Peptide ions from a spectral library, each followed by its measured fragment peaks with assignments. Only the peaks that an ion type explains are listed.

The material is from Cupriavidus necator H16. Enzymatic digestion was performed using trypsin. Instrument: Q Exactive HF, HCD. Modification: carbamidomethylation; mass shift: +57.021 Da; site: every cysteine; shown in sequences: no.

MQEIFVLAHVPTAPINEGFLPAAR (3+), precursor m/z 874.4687
243.08:0.119 (b2-NH3+)|260.11:0.474 (b2+)|325.19:0.093 (internal-PIN)|389.15:0.385 (b3+)|414.25:0.336 (y4+)|421.26:0.118 (internal-VLAH)|
527.33:0.117 (y5+)|592.82:0.202 (y11++)|674.40:0.130 (y6+)|731.42:0.487 (y7+)|860.46:0.245 (y8+)|974.51:0.506 (y9+)|
1060.58:0.092 (y20++)|1069.55:0.153 (b9+)|1087.59:0.137 (y10+)|1168.62:0.341 (b10+)|1181.65:0.106 (y22++)|1182.15:0.177 (y22++ isotope)|
1184.64:0.527 (y11+)|1436.76:0.101 (y14-NH3+)|1437.76:0.190 (b13+)|1453.78:1.000 (y14+)|1552.85:0.112 (y15+)
Match probability: 0.99